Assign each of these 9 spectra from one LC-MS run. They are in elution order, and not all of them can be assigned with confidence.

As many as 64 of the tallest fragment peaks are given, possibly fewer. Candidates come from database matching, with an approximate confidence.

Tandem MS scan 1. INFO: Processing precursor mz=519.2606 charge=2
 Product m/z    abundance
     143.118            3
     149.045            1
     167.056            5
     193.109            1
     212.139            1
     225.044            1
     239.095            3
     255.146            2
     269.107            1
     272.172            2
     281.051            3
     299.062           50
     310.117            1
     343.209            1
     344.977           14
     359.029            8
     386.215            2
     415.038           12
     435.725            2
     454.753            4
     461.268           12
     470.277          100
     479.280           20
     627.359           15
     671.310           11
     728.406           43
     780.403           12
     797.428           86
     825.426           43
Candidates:
#1 T[Phospho]KLTQNPR, strong
Elemental formula: C40H73N14O16P
Calculated monoisotopic mass: 1036.5067 Da
Matched intensity: 33%
Bond coverage: 3 of 7
Species: Mus musculus
Neutral mass: 1036.507 Da
Fragment matches: 212.139: b2-H3PO4+ | 255.146: y2-NH3+ | 272.172: y2+ | 310.117: b2+ | 386.215: y3+ | 470.277: prec-H3PO4++ | 728.406: y6+

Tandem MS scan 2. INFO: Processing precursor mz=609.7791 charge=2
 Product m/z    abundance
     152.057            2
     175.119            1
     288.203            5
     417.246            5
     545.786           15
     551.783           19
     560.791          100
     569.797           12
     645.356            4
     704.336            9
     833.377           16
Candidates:
#1 RYSS[Phospho]LDELR, weak
#2 RYS[Phospho]SLDELR, weak
Species: Mus musculus
Neutral mass: 1217.544 Da
Fragment matches under the best match: 175.119: y1+ | 288.203: y2+ | 417.246: y3+ | 560.791: prec-H3PO4++ | 645.356: y5+ | 704.336: b6-H3PO4+ | 833.377: b7-H3PO4+

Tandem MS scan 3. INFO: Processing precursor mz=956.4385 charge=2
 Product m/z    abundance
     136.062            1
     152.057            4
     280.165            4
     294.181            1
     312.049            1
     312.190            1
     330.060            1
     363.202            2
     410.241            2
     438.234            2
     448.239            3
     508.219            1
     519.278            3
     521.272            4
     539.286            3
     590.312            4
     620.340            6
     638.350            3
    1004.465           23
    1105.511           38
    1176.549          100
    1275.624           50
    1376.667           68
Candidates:
#1 TGS[Phospho]PLTVATGNDQAATEAK, moderate
#2 T[Phospho]GSPLTVATGNDQAATEAK, very weak
Species: Mus musculus
Neutral mass: 1910.862 Da
Fragment matches under the best match: 294.181: int(PLT-H2O) | 312.190: int(PLT) | 438.234: b5-H3PO4+ | 448.239: y4+ | 519.278: y5+ | 539.286: b6-H3PO4+ | 590.312: y6+ | 638.350: b7-H3PO4+ | 1004.465: y10+ | 1105.511: y11+ | 1176.549: y12+ | 1275.624: y13+ | 1376.667: y14+

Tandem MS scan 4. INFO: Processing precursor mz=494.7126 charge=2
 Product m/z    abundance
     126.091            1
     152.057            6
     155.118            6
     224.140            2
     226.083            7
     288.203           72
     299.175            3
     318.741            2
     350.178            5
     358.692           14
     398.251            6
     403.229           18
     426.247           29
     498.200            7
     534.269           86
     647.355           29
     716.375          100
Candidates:
#1 SSS[Phospho]LMDIR, strong
Elemental formula: C36H66N11O17PS
Calculated monoisotopic mass: 987.4096 Da
Matched intensity: 81%
Bond coverage: 4 of 7
Species: Mus musculus
Neutral mass: 987.411 Da
Fragment matches: 288.203: y2+ | 358.692: y6-H3PO4++ | 403.229: y3+ | 534.269: y4+ | 647.355: y5+ | 716.375: y6-H3PO4+

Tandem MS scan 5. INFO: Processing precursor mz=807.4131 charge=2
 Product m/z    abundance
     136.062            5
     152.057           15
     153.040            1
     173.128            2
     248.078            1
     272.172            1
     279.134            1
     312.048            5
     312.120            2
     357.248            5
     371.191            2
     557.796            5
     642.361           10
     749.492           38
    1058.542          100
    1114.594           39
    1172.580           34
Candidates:
#1 EAEVAPTS[Phospho]PPVVPLK, weak
Neutral mass: 1612.812 Da
Fragment matches: 312.120: b3-H2O+ | 357.248: y3+ | 371.191: int(AEVA) | 557.796: y10++ | 749.492: y7+ | 1114.594: y10+

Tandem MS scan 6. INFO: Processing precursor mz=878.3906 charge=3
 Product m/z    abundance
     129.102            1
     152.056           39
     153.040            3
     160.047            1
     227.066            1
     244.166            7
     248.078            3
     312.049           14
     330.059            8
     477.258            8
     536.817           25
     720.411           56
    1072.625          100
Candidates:
#1 VPS[Phospho]YDSFDYEDYPAALPNHKPK, very weak
#2 VPSYDS[Phospho]FDYEDYPAALPNHKPK, very weak
#3 VPSY[Phospho]DSFDYEDYPAALPNHKPK, very weak
#4 VPSYDSFDY[Phospho]EDYPAALPNHKPK, very weak
Neutral mass: 2632.150 Da
Fragment matches under the best match: 129.102: y1-H2O+ | 244.166: y2+ | 477.258: int(PNHK) | 536.817: y10++ | 720.411: y6+ | 1072.625: y10+

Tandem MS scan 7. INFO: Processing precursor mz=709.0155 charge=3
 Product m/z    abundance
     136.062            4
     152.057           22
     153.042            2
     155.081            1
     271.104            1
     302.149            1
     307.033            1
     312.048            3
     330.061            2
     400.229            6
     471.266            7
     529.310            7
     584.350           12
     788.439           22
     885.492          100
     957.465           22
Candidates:
#1 KTSLDVSNS[Phospho]VEPGFLAPGAR, very weak
#2 KTSLDVS[Phospho]NSVEPGFLAPGAR, very weak
#3 KTS[Phospho]LDVSNSVEPGFLAPGAR, very weak
#4 KT[Phospho]SLDVSNSVEPGFLAPGAR, very weak
Species: Mus musculus
Neutral mass: 2124.025 Da
Fragment matches under the best match: 155.081: int(PG) | 302.149: int(PGF) | 400.229: y4+ | 471.266: y5+ | 584.350: y6+ | 788.439: y8+ | 885.492: y9+

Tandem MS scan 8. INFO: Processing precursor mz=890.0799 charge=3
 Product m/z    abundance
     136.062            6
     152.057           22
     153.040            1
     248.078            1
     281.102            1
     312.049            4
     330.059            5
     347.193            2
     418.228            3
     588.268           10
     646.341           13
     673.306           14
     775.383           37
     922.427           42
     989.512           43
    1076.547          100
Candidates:
#1 VVSHDDSLS[Phospho]PSSSTLSTLELDAAEK, weak
#2 VVSHDDS[Phospho]LSPSSSTLSTLELDAAEK, very weak
#3 VVS[Phospho]HDDSLSPSSSTLSTLELDAAEK, very weak
Neutral mass: 2667.218 Da
Fragment matches under the best match: 347.193: y3+ | 418.228: y4+ | 646.341: y6+ | 775.383: y7+ | 922.427: b9-H3PO4+ | 989.512: y9+ | 1076.547: y10+

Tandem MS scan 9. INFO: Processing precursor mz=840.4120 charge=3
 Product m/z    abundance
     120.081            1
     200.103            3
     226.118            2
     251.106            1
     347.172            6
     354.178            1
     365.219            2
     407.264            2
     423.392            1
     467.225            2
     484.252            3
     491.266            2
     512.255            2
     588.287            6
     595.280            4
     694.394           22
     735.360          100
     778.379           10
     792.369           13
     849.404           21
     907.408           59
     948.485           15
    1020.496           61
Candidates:
#1 IPS[Phospho]PIGFPSGPQQLLGDPFQGMR, weak
Neutral mass: 2518.214 Da
Fragment matches: 120.081: imm. F | 226.118: int(PQ) | 354.178: int(PQQ) | 467.225: int(PSGPQ) | 595.280: int(PSGPQQ) | 694.394: b7-H3PO4+ | 735.360: y6+ | 792.369: b7+ | 907.408: y8+ | 1020.496: y9+

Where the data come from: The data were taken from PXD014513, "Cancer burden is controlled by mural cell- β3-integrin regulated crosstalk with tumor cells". Sample species: Mus musculus. The study asks how beta3-integrin on mural cells (pericytes) controls paracrine crosstalk with tumor cells. Phosphoproteomes were compared between wild-type and beta3-integrin-null pericytes, and between B16F0 melanoma cells treated for 24 hours with conditioned medium from wild-type or beta3-integrin-null pericytes. Lysis in 8 M urea, dilution to 2 M with HEPES, trypsin digestion, Oasis-HLB desalting, TiO2 phosphopeptide enrichment; LC-MS/MS on Q Exactive Plus. Conditions of this sample: extract: TiO2 phosphopeptide enrichment. Peptides were produced with trypsin as the protease. The measurements were made on Q Exactive Plus.